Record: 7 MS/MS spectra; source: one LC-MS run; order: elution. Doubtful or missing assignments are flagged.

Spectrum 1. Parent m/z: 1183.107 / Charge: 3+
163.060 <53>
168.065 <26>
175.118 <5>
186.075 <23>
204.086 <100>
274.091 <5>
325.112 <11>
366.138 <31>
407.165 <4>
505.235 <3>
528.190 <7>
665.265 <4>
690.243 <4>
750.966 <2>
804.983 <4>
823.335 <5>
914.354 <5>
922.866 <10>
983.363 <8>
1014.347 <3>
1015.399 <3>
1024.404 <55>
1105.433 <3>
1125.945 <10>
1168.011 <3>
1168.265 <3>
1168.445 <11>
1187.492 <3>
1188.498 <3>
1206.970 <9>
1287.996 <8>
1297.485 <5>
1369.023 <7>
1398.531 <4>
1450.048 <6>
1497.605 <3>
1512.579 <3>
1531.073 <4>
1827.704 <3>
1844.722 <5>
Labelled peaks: 168.065: ox HexNAc-2H2O; 175.118: y1; 186.075: ox HexNAc-H2O; 204.086: ox HexNAc; 366.138: ox HexHexNAc; 505.235: y4; 528.190: ox Hex2HexNAc; 665.265: y5; 750.966: Y2(3+); 804.983: Y3(3+); 823.335: y7; 922.866: Y0(2+); 983.363: y8; 1024.404: Y1(2+); 1125.945: Y2(2+); 1168.445: y10; 1206.970: Y3(2+); 1287.996: Y4(2+); 1297.485: y11; 1369.023: Y5(2+); 1398.531: y12; 1512.579: y13; 1844.722: Y0
Candidate: FANNTEGQC(+57.02)GTC(+57.02)TNDR, glycosylated (about 1703 Da of glycan, composition uncertain), 0.90

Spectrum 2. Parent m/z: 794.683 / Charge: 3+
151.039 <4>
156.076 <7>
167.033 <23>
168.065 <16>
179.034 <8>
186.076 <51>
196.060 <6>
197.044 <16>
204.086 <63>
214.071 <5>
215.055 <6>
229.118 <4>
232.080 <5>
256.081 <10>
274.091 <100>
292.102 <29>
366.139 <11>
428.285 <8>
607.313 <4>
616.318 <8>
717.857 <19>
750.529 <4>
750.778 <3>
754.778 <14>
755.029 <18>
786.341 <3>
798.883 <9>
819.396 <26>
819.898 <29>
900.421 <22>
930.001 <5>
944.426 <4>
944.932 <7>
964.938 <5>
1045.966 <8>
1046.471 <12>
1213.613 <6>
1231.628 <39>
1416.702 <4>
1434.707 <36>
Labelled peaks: -
Candidate: no peptide assigned

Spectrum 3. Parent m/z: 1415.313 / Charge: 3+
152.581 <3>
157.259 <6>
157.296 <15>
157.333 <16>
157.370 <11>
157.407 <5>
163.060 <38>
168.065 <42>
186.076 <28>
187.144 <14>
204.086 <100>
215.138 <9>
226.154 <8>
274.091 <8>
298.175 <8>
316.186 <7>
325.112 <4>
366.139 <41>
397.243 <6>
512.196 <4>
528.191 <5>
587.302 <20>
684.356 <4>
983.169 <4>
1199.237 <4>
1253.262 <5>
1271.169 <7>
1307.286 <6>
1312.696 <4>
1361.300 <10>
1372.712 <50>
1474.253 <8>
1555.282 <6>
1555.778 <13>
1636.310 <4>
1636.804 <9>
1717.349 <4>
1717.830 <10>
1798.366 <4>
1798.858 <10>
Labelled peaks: -
Candidate: no peptide assigned

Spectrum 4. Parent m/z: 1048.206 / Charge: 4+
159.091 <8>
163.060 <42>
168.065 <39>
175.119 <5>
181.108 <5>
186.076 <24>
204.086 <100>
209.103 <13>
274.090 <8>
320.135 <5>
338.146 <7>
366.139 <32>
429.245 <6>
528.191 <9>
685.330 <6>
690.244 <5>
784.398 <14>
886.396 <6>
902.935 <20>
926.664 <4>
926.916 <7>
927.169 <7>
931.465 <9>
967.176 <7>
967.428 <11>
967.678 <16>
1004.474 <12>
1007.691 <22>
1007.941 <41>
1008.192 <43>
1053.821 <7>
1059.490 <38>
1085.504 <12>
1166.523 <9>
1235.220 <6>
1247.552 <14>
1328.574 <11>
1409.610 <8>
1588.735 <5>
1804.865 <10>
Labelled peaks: 168.065: ox HexNAc-2H2O; 175.119: y1; 181.108: a2; 186.076: ox HexNAc-H2O; 204.086: ox HexNAc; 209.103: b2; 320.135: b3-H2O; 338.146: b3; 366.139: ox HexHexNAc; 528.191: ox Hex2HexNAc; 685.330: b6; 784.398: b7; 926.664: Y4(4+); 926.916: Y4(4+) 13C; 927.169: Y4(4+) 13C2; 931.465: b8; 967.176: Y5(4+); 967.428: Y5(4+) 13C; 967.678: Y5(4+) 13C2; 1059.490: Y1(3+); 1235.220: Y4(3+); 1588.735: Y1(2+)
Candidate: HAELSFVFLTDGVTGNDSLHESAHSM(+15.99)R carrying about 1216 Da of N-glycan of unsettled composition, 0.90

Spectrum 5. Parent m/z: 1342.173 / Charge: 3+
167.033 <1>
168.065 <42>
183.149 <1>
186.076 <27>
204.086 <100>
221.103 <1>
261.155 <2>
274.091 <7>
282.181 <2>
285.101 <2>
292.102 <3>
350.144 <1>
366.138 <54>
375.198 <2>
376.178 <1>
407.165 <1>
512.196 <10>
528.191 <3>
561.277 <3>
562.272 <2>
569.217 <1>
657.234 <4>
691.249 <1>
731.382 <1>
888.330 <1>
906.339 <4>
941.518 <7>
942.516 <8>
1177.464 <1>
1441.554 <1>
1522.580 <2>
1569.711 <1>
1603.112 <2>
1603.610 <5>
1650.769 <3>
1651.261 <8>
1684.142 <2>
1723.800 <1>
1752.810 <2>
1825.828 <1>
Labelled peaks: -
Candidate: unknown

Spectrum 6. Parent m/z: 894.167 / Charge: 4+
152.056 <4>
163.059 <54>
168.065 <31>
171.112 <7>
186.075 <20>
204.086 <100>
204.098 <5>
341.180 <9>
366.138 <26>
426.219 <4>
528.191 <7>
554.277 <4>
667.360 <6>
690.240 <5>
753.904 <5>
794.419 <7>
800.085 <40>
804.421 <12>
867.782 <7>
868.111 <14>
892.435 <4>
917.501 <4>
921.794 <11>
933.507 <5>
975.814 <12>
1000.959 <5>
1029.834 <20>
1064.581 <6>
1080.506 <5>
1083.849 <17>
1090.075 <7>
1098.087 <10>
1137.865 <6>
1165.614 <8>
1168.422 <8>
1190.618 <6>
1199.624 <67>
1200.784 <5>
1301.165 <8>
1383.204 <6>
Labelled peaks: 168.065: ox HexNAc-2H2O; 171.112: b2; 186.075: ox HexNAc-H2O; 204.086: ox HexNAc; 366.138: ox HexHexNAc; 426.219: y3; 528.191: ox Hex2HexNAc; 554.277: y4; 667.360: y5; 800.085: Y1(3+); 804.421: y6; 867.782: Y2(3+); 868.111: Y2(3+) 13C; 917.501: y7; 921.794: Y3(3+); 975.814: Y4(3+); 1029.834: Y5(3+); 1098.087: Y0(2+); 1165.614: y9; 1199.624: Y1(2+); 1301.165: Y2(2+)
Candidate: LGSFEGLVN(+1378.48)LTFIHLQHNR, 0.90
Formula: C152H241N31O67

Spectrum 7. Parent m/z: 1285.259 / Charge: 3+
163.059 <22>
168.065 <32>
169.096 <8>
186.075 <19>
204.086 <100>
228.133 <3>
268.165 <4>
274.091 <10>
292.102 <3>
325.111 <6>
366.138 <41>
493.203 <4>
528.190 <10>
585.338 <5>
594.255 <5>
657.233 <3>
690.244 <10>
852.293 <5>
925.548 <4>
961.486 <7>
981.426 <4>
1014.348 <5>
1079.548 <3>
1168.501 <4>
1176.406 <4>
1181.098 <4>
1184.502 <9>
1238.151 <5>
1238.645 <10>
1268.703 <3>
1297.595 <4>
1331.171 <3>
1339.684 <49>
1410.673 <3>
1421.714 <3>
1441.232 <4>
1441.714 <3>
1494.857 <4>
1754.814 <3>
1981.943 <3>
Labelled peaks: 168.065: ox HexNAc-2H2O; 169.096: int PA; 186.075: ox HexNAc-H2O; 204.086: ox HexNAc; 228.133: int LN; 268.165: int PAV; 366.138: ox HexHexNAc; 493.203: y4; 528.190: ox Hex2HexNAc; 585.338: b6; 594.255: y5; 925.548: b9; 981.426: y9; 1079.548: y21(2+); 1238.151: Y0(2+); 1238.645: Y0(2+) 13C; 1268.703: b13; 1339.684: Y1(2+); 1441.232: Y2(2+); 1494.857: b15
Candidate: GLFPAVLNLASNALITTNATC(+57.02)GEK, glycosylated (about 1378 Da of glycan, composition uncertain), 0.90

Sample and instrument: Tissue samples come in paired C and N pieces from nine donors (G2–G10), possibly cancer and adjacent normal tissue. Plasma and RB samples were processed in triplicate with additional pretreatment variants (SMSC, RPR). The enzyme used for digestion was trypsin. The experiment used HCD for fragmentation.